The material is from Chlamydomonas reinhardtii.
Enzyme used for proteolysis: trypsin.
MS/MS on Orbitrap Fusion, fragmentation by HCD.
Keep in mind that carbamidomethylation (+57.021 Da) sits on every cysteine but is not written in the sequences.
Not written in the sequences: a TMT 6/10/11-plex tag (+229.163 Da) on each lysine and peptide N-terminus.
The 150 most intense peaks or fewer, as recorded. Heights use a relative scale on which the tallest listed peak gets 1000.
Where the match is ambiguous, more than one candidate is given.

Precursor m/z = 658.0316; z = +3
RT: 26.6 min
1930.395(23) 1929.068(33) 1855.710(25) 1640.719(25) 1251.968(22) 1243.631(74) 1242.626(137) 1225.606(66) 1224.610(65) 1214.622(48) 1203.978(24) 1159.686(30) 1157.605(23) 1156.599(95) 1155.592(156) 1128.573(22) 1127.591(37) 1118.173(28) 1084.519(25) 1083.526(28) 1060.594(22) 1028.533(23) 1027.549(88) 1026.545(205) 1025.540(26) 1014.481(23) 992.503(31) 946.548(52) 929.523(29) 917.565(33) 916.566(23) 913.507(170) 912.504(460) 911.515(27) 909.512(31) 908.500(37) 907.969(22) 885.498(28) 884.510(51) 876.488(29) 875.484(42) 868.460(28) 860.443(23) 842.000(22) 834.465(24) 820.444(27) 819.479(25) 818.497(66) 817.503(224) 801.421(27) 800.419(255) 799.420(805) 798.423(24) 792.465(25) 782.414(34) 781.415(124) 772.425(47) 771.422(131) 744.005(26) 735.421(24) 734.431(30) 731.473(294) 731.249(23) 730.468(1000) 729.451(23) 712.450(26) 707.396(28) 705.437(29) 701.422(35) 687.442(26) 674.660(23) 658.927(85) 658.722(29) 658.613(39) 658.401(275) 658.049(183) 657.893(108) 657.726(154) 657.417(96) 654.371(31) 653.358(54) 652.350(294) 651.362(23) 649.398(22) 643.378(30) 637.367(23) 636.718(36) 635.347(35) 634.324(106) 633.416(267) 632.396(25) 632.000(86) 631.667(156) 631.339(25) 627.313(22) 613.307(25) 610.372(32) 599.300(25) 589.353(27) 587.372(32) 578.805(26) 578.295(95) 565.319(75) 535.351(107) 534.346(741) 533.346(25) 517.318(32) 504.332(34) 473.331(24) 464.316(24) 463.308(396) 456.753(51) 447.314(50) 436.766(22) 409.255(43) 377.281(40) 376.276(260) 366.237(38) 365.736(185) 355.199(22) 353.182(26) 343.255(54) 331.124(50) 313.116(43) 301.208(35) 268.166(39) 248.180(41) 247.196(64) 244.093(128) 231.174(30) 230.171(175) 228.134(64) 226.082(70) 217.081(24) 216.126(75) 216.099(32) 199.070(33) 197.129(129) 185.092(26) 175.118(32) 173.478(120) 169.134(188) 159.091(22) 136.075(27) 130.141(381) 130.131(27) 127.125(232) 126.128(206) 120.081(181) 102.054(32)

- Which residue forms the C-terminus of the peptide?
  K (lysine).

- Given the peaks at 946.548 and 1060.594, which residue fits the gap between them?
  That is a gap of 114.046, so it matches asparagine (N) (residue mass 114.043).

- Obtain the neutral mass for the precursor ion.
  Result 1971.073 Da; calc: (m/z − 1.00728) × 3.

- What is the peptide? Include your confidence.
  AYTSFINESPVASK
Conf.: 0.99

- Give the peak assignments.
  E immonium (102.054), F immonium (120.081), reporter ion (126.128), reporter ion (127.125), reporter ion (130.131), reporter ion (130.141), Y immonium (136.075), internal PV-CO (169.134), internal SP (185.092), internal PV (197.129), internal ES-H2O (199.070), internal NE-CO (216.099), internal ES (217.081), internal NE-H2O (226.082), internal IN (228.134), tag ion (230.171), tag ion isotope (231.174), internal NE (244.093), internal PVA (268.166), b1 (301.208), internal NES-H2O (313.116), internal NES (331.124), internal SPVA (355.199), y5++ (365.736), y5++ isotope (366.237), y1 (376.276), y1 isotope (377.281), y6++ (409.255), y2 (463.308), y2 isotope (464.316), y3-NH3 (517.318), y3 (534.346), y3 isotope (535.351), b3 (565.319), y4 (633.416), b4 (652.350), b4 isotope (653.358), y5-H2O (712.450), y5 (730.468), y5 isotope (731.473), a5 (771.422), a5 isotope (772.425), b5-H2O (781.415), b5-H2O isotope (782.414), b5 (799.420), b5 isotope (800.419), b5 2nd isotope (801.421), y6 (817.503), a6 (884.510), b6 (912.504), b6 isotope (913.507), y7-NH3 (929.523), y7 (946.548), b7 (1026.545), b7 isotope (1027.549), y8 (1060.594), a8 (1127.591), b8 (1155.592), b8 isotope (1156.599), b8 2nd isotope (1157.605), a9 (1214.622), b9-H2O (1224.610), b9-NH3 (1225.606), b9 (1242.626), b9 isotope (1243.631)

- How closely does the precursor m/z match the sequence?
  Referenced to the computed m/z of 658.0312, the error is +0.5 ppm.

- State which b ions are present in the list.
  b1, b3, b4, b5, b6, b7, b8 and b9.

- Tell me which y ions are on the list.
  y1, y2, y3, y4, y5, y6, y7 and y8.

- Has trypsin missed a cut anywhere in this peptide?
  No missed sites.